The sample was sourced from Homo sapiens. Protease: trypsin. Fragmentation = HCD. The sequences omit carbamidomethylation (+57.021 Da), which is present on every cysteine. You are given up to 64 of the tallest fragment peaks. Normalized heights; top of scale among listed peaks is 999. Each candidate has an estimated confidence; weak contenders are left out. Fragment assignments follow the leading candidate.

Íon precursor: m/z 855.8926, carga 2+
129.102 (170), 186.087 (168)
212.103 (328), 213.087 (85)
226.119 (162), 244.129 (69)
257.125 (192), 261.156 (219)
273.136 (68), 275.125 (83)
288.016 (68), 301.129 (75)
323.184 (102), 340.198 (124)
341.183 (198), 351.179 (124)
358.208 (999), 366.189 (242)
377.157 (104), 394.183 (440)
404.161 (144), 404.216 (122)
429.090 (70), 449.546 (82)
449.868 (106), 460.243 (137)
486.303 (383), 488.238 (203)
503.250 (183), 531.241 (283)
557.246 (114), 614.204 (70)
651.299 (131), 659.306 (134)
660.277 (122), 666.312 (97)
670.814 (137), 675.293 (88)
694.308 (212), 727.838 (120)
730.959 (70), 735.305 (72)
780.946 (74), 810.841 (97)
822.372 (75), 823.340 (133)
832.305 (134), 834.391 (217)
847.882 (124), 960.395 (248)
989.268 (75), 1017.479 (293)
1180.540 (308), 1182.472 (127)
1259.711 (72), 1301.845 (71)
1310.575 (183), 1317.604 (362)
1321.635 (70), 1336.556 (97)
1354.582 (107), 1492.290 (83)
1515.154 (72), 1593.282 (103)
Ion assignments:
* 261.156 = y2 +NK
* 358.208 = y3 +P
* 486.303 = y4 +K
* 1017.479 = y9
* 1180.540 = y10 +Y
* 1317.604 = y11 +H
* 659.306 = y11²⁺
* 727.838 = y12²⁺ +H
* 186.087 = b2 +(carb)-AA
* 257.125 = b3 +A
* 394.183 = b4 +H
* 531.241 = b5 +H
* 694.308 = b6 +Y
* 822.372 = b8 +GA
* 129.102 = y1-H2O
* 244.129 = y2-NH3
* 340.198 = y3-H2O
* 341.183 = y3-NH3
* 1336.556 = b12-NH3
* 366.189 = a4
* 503.250 = a5
* 666.312 = a6
* 212.103 = int PN
* 273.136 = int HY-CO
* 275.125 = int HH
* 301.129 = int HY
* 404.161 = int CDK
Peptide call: (carb)-AAAHHYGAQCDKPNK
Confidence in the match: 99%
Molecular formula: C71H107N25O23S
Share of listed intensity explained: 59%
Backbone bonds with an ion: 9 of 14
Protein: NADH dehydrogenase [ubiquinone] 1 alpha subcomplex subunit 8 (NDUFA8, P51970)
Position in protein: 27-41
Order not fixed by the main ion series: A1-A2, G7-A8, Q9-D11, N14-K15